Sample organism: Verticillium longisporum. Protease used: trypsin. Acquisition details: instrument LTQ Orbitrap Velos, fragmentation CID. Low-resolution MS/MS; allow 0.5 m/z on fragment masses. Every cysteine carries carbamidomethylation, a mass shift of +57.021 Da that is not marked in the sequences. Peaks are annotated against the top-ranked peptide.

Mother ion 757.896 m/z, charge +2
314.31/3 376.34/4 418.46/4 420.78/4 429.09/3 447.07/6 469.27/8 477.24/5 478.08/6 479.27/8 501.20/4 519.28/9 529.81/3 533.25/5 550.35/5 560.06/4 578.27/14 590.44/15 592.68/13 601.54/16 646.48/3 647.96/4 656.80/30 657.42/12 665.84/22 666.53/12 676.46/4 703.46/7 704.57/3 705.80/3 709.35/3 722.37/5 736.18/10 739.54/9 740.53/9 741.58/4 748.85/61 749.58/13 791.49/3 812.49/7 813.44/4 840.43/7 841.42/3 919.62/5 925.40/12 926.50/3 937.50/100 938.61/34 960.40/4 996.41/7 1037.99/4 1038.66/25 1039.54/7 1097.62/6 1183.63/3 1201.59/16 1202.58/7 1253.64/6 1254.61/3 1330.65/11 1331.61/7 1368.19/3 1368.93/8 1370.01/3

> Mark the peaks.
* 519.28 = y5
* 590.44 = y6 +A
* 703.46 = y7 +I
* 840.43 = y8 +H
* 420.78 = y8²⁺
* 937.50 = y9 +P
* 469.27 = y9²⁺
* 1038.66 = y10 +T
* 1201.59 = y11 +Y
* 601.54 = y11²⁺
* 1330.65 = y12 +E
* 665.84 = y12²⁺
* 722.37 = y13²⁺ +I
* 314.31 = b3 +AIE
* 477.24 = b4 +Y
* 578.27 = b5 +T
* 812.49 = b7 +PH
* 925.40 = b8 +I
* 996.41 = b9 +A
* 1097.62 = b10 +T
* 1253.64 = b12 +GV
* 501.20 = y5-H2O
* 919.62 = y9-H2O
* 1183.63 = y11-H2O
* 656.80 = y12-H2O²⁺
* 657.42 = b6-H2O
* 550.35 = a5
* 748.85 = parent-H2O²⁺
* 704.57 = y7 iso1
* 813.44 = b7 iso1
* 841.42 = y8 iso1
* 926.50 = b8 iso1
* 938.61 = y9 iso1
* 1039.54 = y10 iso1
* 1202.58 = y11 iso1
* 1254.61 = b12 iso1
* 1331.61 = y12 iso1

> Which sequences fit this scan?
AIEYTPHIATGVDK
Confidence: 99%
Lower-ranked matches: -

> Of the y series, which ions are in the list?
y5, y6, y7, y8, y9, y10, y11, y12 and y13.

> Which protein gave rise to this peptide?
Uncharacterized protein (BN1723_015400, A0A0G4MXP8), residues 119 to 132; the same sequence is also encoded elsewhere (other genes: 4).

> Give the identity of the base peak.
That's y9 at m/z 937.50, in other words the last 9 residues (PHIATGVDK), charge 1+.